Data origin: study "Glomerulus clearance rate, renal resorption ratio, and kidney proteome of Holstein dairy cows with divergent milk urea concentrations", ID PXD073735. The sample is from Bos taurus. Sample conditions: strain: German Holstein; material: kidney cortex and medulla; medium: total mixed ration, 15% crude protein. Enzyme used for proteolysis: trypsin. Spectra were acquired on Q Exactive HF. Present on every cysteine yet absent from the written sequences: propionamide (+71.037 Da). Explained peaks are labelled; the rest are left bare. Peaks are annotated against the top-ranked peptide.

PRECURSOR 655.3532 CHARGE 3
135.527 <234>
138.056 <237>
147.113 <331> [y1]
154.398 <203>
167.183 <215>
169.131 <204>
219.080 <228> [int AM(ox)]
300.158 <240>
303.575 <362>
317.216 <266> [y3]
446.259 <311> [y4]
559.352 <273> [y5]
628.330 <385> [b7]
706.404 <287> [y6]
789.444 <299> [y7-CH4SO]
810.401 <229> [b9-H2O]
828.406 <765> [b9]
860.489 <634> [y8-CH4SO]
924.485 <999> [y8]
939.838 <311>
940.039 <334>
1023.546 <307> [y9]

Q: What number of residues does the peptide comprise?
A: 19 residues.

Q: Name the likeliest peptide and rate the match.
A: SPSSVAVAELVAM(ox)FLEGLK (prob. 99%)

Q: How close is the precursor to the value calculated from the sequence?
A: The theoretical value, m/z 655.3518, yields a relative error of +2.1 ppm.

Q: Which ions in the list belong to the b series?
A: b7 and b9.

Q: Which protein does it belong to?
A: Unconventional myosin-VIIb (MYO7B, A0AAA9T0J5), residues 1506 to 1524.